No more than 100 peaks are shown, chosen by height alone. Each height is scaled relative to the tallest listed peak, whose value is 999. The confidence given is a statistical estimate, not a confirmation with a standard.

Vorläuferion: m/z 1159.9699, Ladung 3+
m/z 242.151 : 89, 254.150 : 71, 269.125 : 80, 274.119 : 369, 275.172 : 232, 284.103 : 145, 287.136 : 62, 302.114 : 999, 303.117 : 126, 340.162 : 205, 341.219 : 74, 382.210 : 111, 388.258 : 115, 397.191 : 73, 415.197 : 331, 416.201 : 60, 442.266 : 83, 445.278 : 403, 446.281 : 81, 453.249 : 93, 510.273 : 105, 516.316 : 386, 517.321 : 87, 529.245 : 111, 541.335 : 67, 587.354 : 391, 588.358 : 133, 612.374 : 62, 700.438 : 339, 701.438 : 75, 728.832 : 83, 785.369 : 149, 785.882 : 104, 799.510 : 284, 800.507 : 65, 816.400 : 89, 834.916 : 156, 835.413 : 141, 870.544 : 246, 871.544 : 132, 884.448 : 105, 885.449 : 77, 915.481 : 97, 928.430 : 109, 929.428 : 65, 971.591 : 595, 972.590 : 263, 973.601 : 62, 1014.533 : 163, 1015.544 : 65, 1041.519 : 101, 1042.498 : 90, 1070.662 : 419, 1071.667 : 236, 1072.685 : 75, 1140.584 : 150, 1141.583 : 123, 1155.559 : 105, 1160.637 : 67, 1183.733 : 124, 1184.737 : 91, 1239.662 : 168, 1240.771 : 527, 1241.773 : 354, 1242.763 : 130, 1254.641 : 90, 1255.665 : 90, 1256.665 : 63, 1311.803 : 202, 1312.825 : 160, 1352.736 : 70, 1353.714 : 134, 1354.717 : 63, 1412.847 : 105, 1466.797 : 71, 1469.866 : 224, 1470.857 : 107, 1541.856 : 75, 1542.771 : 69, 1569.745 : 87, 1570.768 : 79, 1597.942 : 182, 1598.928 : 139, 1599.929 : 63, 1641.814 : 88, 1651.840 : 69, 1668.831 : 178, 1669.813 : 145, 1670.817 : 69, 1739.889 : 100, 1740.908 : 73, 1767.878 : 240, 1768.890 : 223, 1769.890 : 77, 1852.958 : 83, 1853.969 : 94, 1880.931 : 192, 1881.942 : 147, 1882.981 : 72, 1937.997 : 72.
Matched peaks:
y3+ 275.172
y4+ 388.258
y5+ 445.278
y6+ 516.316
y7+ 587.354
y8+ 700.438
y9+ 799.510
y10+ 870.544
y11+ 971.591
y12+ 1070.662
y13+ 1183.733
y14+ 1240.771
y15+ 1311.803
y16+ 1412.847
y17+ 1469.866
y19+ 1597.942
b2+ 302.114
b3+ 415.197
b4+ 529.245
b12++ 728.832
b13+ 1569.745
b13++ 785.369
b14+ 1668.831
b14++ 834.916
b15+ 1767.878
b15++ 884.448
b16+ 1880.931
b17+ 1937.997
y14-NH3++ 612.374
y31-NH3++ 1466.797
b2-H2O+ 284.103
b3-H2O+ 397.191
a2+ 274.119
a15+ 1739.889
int. IGA 242.151
int. GAGT 287.136
int. NPQ 340.162
int. VIGA 341.219
int. INPQ 453.249
b2+ isotope 303.117
b3+ isotope 416.201
y5+ isotope 446.281
y6+ isotope 517.321
y7+ isotope 588.358
y8+ isotope 701.438
y9+ isotope 800.507
b14++ isotope 835.413
y10+ isotope 871.544
y11+ isotope 972.590
y11+ 2nd isotope 973.601
y12+ isotope 1071.667
y13+ isotope 1184.737
y14+ isotope 1241.773
y17+ isotope 1470.857
b15+ isotope 1768.890
b15+ 2nd isotope 1769.890
b16+ isotope 1881.942
Best candidate: DWINPQPDGRYNIVVIGAGTAGLVTAVIAAGLGAK (99%)
Modified residues: none | Molecular formula: C157H253N43O46 | Calculated mass: 3476.8780 Da | Precursor error: +2.8 ppm | Intensity explained: 73% | Cleavages seen: 24 of 34 | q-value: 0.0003 | Protein: Putative Mercuric reductase (NITMOv2_1011, A0A0K2G917) | Protein positions: 27-61 | Organism: Nitrospira moscoviensis | Neutral mass: 3476.888 Da | Stretches of unproven order: D1-W2, P5-N12, G33-K35

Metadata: The specimen is from Nitrospira moscoviensis. Conditions of this sample: strain: M-1; genome: NZ_CP011801.1; material: cells; medium: NOB mineral salts medium with nitrite; setting: membrane bioreactor, steady state; extract: membrane protein fraction (DDM solubilised). The digest was prepared with trypsin. Mass spectrometer used: Q Exactive.